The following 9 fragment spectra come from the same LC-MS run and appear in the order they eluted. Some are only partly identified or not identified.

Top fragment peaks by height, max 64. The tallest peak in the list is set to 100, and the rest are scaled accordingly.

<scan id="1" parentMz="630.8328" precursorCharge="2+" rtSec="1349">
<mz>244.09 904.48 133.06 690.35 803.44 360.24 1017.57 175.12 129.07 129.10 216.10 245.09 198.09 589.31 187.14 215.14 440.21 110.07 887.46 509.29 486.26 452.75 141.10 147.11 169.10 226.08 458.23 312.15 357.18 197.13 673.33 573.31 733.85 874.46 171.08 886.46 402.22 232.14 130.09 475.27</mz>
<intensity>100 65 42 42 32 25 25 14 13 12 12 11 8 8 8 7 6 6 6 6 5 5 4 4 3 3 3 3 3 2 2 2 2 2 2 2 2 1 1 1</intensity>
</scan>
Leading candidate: N[Deamidated]QITITNDKGR, 0.60; or NQ[Deamidated]ITITNDKGR, 0.35
The doubt is over which residue is modified.
Fragment ions for the leading candidate: 175.12 (y1); 187.14 (IT-CO internal); 197.13 (IT-H2O internal); 215.14 (IT internal); 216.10 (a2); 226.08 (b2-H2O); 232.14 (y2); 244.09 (b2); 357.18 (b3); 360.24 (y3); 402.22 (y7²⁺); 440.21 (b4-H2O); 452.75 (y8²⁺); 458.23 (b4); 475.27 (y4); 509.29 (y9²⁺); 589.31 (y5); 673.33 (y6-NH3); 690.35 (y6); 803.44 (y7); 887.46 (y8-NH3); 904.48 (y8); 1017.57 (y9)

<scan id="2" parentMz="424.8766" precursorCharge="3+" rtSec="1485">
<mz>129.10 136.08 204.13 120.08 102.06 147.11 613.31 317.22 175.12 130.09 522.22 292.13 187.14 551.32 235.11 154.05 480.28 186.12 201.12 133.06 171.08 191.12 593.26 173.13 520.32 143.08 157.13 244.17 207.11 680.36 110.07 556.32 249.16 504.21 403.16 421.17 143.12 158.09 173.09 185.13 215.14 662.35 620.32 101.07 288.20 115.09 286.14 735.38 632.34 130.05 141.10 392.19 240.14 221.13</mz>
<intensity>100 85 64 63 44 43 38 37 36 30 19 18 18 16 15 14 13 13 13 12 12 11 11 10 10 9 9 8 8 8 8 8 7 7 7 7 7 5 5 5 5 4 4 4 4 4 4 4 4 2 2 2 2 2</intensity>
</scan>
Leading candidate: M[Dioxidation]KETAEAYLGK, 0.90
PTMs: dioxidation on M1
Monoisotopic mass: 1271.6068 Da
Cleavages seen: 9 of 10
Source protein: Heat shock 70 kDa protein (LMXM_28_2770, E9B099)
Order not shown by the fragments: M1-K2
Fragment ions: 102.06 (immonium E); 129.10 (y1-H2O); 130.09 (y1-NH3); 136.08 (immonium Y); 147.11 (y1); 173.09 (TA internal); 186.12 (y2-H2O); 204.13 (y2); 207.11 (AY-CO internal); 235.11 (AY internal); 292.13 (b2); 317.22 (y3); 403.16 (b3-H2O); 421.17 (b3); 480.28 (y4); 504.21 (b4-H2O); 522.22 (b4); 551.32 (y5); 593.26 (b5); 662.35 (y6-H2O); 680.36 (y6)

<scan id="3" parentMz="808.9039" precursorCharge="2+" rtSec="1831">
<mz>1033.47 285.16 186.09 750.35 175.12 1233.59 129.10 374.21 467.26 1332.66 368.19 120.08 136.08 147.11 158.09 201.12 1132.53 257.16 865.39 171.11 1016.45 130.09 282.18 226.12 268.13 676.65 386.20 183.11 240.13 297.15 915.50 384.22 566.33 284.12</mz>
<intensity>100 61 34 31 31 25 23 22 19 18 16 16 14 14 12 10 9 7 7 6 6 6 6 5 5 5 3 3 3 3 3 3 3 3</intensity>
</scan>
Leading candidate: NAVVTVPADFNDAQR, 0.75
Fragment ions: 120.08 (immonium F); 158.09 (a2); 171.11 (AV internal); 175.12 (y1); 183.11 (VT-H2O internal); 186.09 (b2); 201.12 (VT internal); 257.16 (a3); 268.13 (b3-NH3); 284.12 (PAD internal); 285.16 (b3); 374.21 (y3); 384.22 (b4); 467.26 (b5-H2O); 566.33 (b6-H2O); 750.35 (y6); 865.39 (y7); 1016.45 (y9-NH3); 1033.47 (y9); 1132.53 (y10); 1233.59 (y11); 1332.66 (y12)

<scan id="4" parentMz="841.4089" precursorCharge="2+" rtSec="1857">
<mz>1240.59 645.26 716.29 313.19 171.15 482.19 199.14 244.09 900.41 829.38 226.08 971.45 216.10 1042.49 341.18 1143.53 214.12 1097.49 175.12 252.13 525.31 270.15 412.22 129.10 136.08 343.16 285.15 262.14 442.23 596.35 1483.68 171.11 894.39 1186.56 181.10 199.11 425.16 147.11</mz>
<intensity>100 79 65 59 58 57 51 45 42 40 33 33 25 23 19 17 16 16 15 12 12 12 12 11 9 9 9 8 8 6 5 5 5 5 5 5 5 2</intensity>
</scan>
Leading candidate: VVNEPTAAALAYGM[Dioxidation]DK, 0.85
PTMs: dioxidation on M14
Monoisotopic mass: 1680.8029 Da
Cleavages seen: 13 of 15
Order not shown by the fragments: G13-M14
Fragment ions: 129.10 (y1-H2O); 136.08 (immonium Y); 147.11 (y1); 171.11 (PT-CO internal); 171.15 (a2); 181.10 (PT-H2O internal); 199.11 (PT internal); 199.14 (b2); 214.12 (VN internal); 216.10 (NE-CO internal); 226.08 (NE-H2O internal); 244.09 (NE internal); 252.13 (PTA-H2O internal); 262.14 (y2); 270.15 (PTA internal); 313.19 (b3); 341.18 (PTAA internal); 343.16 (VNE internal); 412.22 (PTAAA internal); 442.23 (b4); 482.19 (y4); 525.31 (PTAAAL internal); 645.26 (y5); 716.29 (y6); 829.38 (y7); 900.41 (y8); 971.45 (y9); 1042.49 (y10); 1143.53 (y11); 1240.59 (y12); 1483.68 (y14)

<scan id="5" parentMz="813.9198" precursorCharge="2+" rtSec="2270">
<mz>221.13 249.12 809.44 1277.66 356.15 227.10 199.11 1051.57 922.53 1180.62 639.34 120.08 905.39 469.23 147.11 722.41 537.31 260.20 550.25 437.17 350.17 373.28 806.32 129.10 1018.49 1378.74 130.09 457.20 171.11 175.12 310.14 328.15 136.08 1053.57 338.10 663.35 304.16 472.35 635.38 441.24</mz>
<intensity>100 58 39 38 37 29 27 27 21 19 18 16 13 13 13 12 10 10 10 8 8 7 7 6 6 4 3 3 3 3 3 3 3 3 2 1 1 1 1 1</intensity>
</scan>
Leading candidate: TFTPEEISSM[Dioxidation]VLLK, 0.90
PTMs: dioxidation on M10
Monoisotopic mass: 1625.8222 Da
Cleavages seen: 12 of 13
Source protein: Heat shock 70 kDa protein (LMXM_28_2770, E9B099)
Order not shown by the fragments: T1-F2
Fragment ions: 120.08 (immonium F); 129.10 (y1-H2O); 130.09 (y1-NH3); 147.11 (y1); 171.11 (TP-CO internal); 199.11 (TP internal); 221.13 (a2); 227.10 (PE internal); 249.12 (b2); 260.20 (y2); 310.14 (TPE-H2O internal); 328.15 (TPE internal); 338.10 (SSM[Dioxidation] internal); 350.17 (b3); 356.15 (PEE internal); 373.28 (y3); 437.17 (SSM[Dioxidation]V internal); 457.20 (TPEE internal); 469.23 (PEEI internal); 472.35 (y4); 635.38 (y5); 639.34 (y11²⁺); 722.41 (y6); 809.44 (y7); 922.53 (y8); 1051.57 (y9); 1180.62 (y10); 1277.66 (y11)

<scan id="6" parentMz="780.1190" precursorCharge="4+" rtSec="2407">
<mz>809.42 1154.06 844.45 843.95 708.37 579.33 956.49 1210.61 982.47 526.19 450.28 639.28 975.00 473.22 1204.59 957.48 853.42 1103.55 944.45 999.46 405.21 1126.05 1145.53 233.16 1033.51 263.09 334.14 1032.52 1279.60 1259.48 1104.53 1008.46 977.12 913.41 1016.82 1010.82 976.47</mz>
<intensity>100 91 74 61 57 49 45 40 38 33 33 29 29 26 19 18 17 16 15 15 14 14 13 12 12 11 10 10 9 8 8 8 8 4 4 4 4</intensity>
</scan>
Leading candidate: ATN[Deamidated]GDTHLGGEDFDNRLVTFFTEEFKR, 0.95
PTMs: deamidation on N3
Monoisotopic mass: 3116.4476 Da
Cleavages seen: 13 of 26
Source protein: Heat shock 70 kDa protein (LMXM_28_2770, E9B099)
Order not shown by the fragments: A1-T2, N3-H7, G9-E11, F13-D14, N15-V18, F25-R27
Fragment ions: 405.21 (y6²⁺); 450.28 (y3); 579.33 (y4); 708.37 (y5); 809.42 (y6); 843.95 (y13²⁺); 844.45 (y13²⁺ M+1); 956.49 (y7); 975.00 (y15²⁺); 982.47 (y25³⁺); 999.46 (b19-NH3²⁺); 1032.52 (y16²⁺); 1103.55 (y8); 1145.53 (y19-NH3²⁺); 1154.06 (y19²⁺); 1204.59 (y9); 1210.61 (y20²⁺)

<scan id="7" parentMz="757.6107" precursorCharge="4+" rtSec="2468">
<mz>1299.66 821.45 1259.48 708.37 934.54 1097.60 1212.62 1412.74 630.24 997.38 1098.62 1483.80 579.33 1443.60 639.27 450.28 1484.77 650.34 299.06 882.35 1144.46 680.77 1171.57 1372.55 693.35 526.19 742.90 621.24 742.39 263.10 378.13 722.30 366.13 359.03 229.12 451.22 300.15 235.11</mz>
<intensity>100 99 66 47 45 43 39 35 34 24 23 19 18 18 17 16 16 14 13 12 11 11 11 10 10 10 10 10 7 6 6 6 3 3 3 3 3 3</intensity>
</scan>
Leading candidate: ATN[Deamidated]GDTHLGGEDFDLALSDYILEEFRK, 0.90
PTMs: deamidation on N3
Monoisotopic mass: 3026.4145 Da
Cleavages seen: 10 of 26
Order not shown by the fragments: A1-L15, F25-K27
Fragment ions: 229.12 (DL internal); 235.11 (DF-CO internal); 263.10 (DF internal); 366.13 (SDY internal); 378.13 (DFD internal); 450.28 (y3); 579.33 (y4); 650.34 (y10²⁺); 708.37 (y5); 742.39 (y12²⁺); 742.90 (y12²⁺ M+1); 821.45 (y6); 934.54 (y7); 1097.60 (y8); 1212.62 (y9); 1299.66 (y10); 1412.74 (y11); 1483.80 (y12)

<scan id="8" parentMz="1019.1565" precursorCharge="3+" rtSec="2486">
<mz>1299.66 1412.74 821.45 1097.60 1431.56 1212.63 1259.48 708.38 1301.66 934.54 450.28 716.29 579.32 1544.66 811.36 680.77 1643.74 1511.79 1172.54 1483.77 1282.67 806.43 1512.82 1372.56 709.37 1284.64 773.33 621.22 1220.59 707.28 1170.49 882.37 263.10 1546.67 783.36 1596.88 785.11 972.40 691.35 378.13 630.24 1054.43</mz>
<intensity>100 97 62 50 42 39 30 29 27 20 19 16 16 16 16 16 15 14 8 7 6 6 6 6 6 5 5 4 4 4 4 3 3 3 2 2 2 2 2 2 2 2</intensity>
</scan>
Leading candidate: ATN[Deamidated]GDTHLGGEDFDLVLSDYILEEFRK, 0.80
Fragment ions: 263.10 (DF internal); 378.13 (DFD internal); 450.28 (y3); 579.32 (y4); 691.35 (y5-NH3); 707.28 (b14-H2O²⁺); 708.38 (y5); 716.29 (b14²⁺); 783.36 (a8); 811.36 (b8); 821.45 (y6); 934.54 (y7); 1054.43 (b11); 1097.60 (y8); 1212.63 (y9); 1299.66 (y10); 1412.74 (y11); 1431.56 (b14); 1511.79 (y12); 1544.66 (b15); 1643.74 (b16)

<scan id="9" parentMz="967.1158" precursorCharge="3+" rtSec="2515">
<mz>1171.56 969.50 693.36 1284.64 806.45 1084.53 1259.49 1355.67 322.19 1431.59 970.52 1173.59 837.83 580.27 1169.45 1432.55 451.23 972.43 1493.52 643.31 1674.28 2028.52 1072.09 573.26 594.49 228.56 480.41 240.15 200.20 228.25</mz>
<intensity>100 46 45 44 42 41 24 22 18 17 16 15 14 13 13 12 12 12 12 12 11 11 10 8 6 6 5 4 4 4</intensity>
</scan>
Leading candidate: ATN[Deamidated]GDTHLGGEDFDLALSDYILEEFR, 0.90
PTMs: deamidation on N3
Monoisotopic mass: 2898.3196 Da
Cleavages seen: 12 of 25
Order not shown by the fragments: A1-D12, F13-D14, F25-R26
Fragment ions: 322.19 (y2); 451.23 (y3); 580.27 (y4); 693.36 (y5); 806.45 (y6); 969.50 (y7); 1084.53 (y8); 1169.45 (b12); 1171.56 (y9); 1284.64 (y10); 1355.67 (y11); 1431.59 (b14)

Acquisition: The sample is from Leishmania mexicana MHOM/GT/2001/U1103. Calcium shock and shearing, sucrose gradient centrifugation, 1% octylglucoside soluble/insoluble split; SDS-PAGE lanes cut into eight gel slices, TCEP/iodoacetamide, PNGase F deglycosylation, trypsin digestion, C18 desalting; Ultimate 3000 RSLCnano coupled to Q Exactive Orbitrap. The sample: run type: fraction series; time: promastigote stage; material: deflagellated cell bodies; extract: detergent-soluble (1% octylglucoside supernatant); fraction: gel slice 3. The protease here was trypsin. Spectra from Q Exactive.